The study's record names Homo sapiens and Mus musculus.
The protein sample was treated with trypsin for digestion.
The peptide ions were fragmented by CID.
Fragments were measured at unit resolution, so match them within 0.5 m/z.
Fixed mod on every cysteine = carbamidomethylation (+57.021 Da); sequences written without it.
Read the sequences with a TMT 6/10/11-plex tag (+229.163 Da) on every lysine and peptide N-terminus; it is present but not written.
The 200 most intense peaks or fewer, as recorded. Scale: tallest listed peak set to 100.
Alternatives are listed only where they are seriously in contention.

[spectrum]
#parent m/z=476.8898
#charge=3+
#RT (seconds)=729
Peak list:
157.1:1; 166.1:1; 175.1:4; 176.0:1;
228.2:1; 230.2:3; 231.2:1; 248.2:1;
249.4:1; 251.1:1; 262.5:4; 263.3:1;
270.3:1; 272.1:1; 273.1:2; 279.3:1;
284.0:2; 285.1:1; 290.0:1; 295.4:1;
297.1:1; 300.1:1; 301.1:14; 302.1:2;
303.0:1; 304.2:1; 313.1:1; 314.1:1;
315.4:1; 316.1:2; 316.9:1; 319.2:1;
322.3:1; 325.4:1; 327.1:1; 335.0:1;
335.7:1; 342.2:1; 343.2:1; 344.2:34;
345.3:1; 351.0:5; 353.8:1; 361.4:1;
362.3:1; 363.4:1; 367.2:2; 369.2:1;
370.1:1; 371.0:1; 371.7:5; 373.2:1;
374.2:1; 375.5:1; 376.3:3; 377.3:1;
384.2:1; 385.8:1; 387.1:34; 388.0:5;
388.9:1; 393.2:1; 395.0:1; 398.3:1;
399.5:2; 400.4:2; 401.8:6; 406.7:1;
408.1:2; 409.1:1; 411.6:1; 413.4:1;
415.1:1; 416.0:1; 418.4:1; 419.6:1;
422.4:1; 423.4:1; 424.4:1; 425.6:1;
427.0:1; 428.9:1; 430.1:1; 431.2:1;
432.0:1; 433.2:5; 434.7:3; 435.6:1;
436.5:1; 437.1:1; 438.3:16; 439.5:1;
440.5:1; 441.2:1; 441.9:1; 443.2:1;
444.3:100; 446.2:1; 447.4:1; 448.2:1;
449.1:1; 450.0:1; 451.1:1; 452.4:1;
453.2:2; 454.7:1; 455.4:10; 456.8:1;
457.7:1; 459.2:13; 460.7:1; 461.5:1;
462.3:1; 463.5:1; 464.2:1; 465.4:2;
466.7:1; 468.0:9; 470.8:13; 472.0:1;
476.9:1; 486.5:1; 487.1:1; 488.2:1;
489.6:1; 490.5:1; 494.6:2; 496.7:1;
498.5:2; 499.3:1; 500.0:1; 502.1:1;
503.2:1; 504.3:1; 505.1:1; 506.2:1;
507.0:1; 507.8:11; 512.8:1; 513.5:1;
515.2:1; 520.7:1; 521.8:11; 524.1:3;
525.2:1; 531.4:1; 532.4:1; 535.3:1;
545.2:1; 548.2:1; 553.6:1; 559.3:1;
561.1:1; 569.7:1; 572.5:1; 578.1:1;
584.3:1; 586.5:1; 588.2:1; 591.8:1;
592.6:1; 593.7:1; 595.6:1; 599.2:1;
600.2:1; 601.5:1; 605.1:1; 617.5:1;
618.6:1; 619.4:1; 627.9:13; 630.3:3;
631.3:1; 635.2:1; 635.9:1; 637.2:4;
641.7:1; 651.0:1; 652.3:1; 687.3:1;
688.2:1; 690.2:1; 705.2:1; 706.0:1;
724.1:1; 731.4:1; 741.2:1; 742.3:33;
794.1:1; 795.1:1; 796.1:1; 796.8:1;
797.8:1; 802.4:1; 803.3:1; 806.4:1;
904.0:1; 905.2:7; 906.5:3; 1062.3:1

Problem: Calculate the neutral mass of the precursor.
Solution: The neutral mass is 1427.648 Da, from (m/z − 1.00728) × 3.

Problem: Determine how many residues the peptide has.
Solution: 9 amino acid residues.

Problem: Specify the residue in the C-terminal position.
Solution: R, arginine.

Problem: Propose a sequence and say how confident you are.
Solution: HMEDYHPDR (almost certain)

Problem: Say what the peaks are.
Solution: y1 (175.1), y3 (387.1), y4 (524.1), y4 2+ (262.5), y5 2+ (344.2), y6 2+ (401.8), b1 (367.2), b4 (742.3), b4 2+ (371.7), b5 (905.2), b6 2+ (521.8), b8 2+ (627.9), b5-H2O 2+ (444.3), prec-H2O 3+ (470.8), y3 M+1 (388.0), y4 M+1 (525.2)